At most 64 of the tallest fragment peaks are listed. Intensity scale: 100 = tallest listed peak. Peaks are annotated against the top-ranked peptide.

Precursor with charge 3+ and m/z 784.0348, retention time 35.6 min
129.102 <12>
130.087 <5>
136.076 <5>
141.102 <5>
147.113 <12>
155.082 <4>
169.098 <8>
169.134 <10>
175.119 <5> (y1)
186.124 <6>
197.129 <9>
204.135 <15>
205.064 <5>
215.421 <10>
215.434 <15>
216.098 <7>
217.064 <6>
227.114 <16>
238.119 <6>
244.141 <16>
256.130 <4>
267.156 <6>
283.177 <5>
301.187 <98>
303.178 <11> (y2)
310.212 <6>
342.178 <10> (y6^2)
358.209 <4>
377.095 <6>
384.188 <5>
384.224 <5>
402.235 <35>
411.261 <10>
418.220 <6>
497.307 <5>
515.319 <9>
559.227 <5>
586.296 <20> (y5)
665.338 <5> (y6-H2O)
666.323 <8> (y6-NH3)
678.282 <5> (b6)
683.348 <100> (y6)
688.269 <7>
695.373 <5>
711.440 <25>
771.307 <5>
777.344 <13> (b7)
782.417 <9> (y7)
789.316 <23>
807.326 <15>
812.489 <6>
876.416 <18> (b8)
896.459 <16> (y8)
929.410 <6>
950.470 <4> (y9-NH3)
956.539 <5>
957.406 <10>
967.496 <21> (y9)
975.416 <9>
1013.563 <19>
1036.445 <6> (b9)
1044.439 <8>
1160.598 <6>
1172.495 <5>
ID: KEM[+15.9949]SADVVC[+57.0215]M[+15.9949]SLANVPPGEQR
Certainty: 0.99
Modifications: oxidation on M3, carbamidomethylation on C9 and oxidation on M10
Formula: C95H160N28O35S3
Matched intensity: 32%
Cleavages seen: 11 of 20

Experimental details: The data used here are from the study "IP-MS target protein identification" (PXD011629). Sample details: material: SDS-PAGE gel band of immunoprecipitate; treatment: immunoprecipitation with monoclonal antibody; extract: antibody pull-down, in-gel digest. enzyme=trypsin. Ions fragmented via HCD.